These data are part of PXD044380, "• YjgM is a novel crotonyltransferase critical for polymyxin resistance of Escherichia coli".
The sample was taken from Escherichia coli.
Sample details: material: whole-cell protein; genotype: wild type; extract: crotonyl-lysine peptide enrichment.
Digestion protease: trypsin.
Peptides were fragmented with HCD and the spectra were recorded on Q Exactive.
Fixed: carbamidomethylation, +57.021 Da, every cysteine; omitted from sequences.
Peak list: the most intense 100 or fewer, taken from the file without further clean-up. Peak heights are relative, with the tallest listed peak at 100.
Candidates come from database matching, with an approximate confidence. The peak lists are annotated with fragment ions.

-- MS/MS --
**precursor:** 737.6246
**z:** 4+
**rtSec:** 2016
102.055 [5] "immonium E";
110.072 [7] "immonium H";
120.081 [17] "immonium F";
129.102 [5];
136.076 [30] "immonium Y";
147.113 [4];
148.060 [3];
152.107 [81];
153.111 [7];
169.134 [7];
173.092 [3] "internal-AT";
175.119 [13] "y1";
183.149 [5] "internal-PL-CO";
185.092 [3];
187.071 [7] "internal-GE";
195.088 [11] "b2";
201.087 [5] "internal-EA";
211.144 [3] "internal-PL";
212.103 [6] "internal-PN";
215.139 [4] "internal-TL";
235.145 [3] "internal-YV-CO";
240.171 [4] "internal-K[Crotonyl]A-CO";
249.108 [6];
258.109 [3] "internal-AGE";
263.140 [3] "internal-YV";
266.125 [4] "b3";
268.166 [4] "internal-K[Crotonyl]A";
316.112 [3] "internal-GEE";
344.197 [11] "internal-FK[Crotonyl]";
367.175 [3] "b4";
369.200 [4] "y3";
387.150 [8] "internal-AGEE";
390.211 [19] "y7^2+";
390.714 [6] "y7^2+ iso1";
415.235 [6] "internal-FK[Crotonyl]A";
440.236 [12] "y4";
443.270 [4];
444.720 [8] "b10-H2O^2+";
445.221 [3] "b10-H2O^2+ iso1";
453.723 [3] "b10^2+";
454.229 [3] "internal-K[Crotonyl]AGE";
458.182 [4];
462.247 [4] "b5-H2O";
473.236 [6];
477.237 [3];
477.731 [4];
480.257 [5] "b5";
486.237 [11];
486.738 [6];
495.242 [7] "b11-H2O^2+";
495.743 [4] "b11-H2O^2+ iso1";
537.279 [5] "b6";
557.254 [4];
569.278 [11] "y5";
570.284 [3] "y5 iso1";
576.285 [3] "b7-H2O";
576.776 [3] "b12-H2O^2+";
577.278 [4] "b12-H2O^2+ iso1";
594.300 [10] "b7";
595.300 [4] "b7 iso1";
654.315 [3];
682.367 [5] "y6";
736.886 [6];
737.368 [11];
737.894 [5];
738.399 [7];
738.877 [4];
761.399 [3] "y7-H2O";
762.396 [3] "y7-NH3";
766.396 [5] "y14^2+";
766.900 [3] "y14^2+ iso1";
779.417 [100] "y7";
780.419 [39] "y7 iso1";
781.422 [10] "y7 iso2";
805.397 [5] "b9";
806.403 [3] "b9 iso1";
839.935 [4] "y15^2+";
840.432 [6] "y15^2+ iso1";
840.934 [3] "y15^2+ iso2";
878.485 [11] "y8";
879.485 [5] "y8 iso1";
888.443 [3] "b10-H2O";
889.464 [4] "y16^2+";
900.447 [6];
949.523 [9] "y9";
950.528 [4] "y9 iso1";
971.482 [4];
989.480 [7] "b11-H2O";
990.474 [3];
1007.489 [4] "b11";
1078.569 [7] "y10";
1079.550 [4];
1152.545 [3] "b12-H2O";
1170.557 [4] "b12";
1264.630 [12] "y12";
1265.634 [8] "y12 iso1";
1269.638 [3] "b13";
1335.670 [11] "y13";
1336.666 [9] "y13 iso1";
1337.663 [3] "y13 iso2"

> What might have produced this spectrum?
1. GHATLGGPNTTYVFK[Crotonyl]AGEEAVPLEAGHR, almost certain, 99%

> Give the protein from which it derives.
Peptidase E (pepE, P0A7C7), residues 201 to 228.